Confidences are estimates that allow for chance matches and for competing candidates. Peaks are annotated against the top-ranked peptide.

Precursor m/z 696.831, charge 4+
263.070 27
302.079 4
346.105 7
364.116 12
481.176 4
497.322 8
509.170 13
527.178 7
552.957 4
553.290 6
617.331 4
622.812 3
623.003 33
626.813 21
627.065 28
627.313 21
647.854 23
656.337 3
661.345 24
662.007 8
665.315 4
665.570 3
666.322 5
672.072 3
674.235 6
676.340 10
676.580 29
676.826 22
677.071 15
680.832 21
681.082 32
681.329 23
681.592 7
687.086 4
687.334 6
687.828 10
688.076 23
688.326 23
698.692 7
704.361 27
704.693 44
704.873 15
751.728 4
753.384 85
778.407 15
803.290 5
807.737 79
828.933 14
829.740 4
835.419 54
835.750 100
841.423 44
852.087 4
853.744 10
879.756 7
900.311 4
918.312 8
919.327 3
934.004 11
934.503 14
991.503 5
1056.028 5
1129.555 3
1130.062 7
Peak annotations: 497.32 is y4; 647.85 is y12++; 704.87 is y13++; 778.41 is y14++; 828.93 is y15++; 552.96 is y15+++; 934.00 is y17++; 623.00 is y17+++; 991.50 is y18++; 661.35 is y18+++; 1056.03 is y19++; 704.36 is y19+++; 1129.56 is y20++; 753.38 is y20+++; 807.74 is y21+++; 841.42 is y22+++; 879.76 is y23+++; 263.07 is b2; 364.12 is b3; 527.18 is b4; 803.29 is b6; 918.31 is b7; 346.11 is b3-H2O; 509.17 is b4-H2O; 900.31 is b7-H2O; 680.83 is p-CH4SO++++; 553.29 is y15+++ iso1; 681.08 is p-CH4SO++++ iso1; 681.33 is p-CH4SO++++ iso2; 704.69 is y19+++ iso1; 934.50 is y17++ iso1; 1130.06 is y20++ iso1
What it could be: {"M[Oxidation]DTYFEDPLTFNPDRFGPGAPKPR": "99%"}
Modified residues: oxidation on M1
Formula: C126H182N32O38S
Explained intensity: 58%
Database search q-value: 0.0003
Protein match: Cholesterol 24-hydroxylase (Cyp46a1, Q9WVK8)
Observed mass: 2783.295 Da

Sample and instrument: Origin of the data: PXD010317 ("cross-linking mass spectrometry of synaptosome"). Derived from Mus musculus. The sample: run type: fraction series; strain: C57BL/6; material: hippocampus; extract: synaptosome fraction; treatment: DSSO cross-linking; fraction: SCX fraction 17. Proteins were subjected to digestion with trypsin. Fragmentation: CID; instrument: LTQ Orbitrap Elite.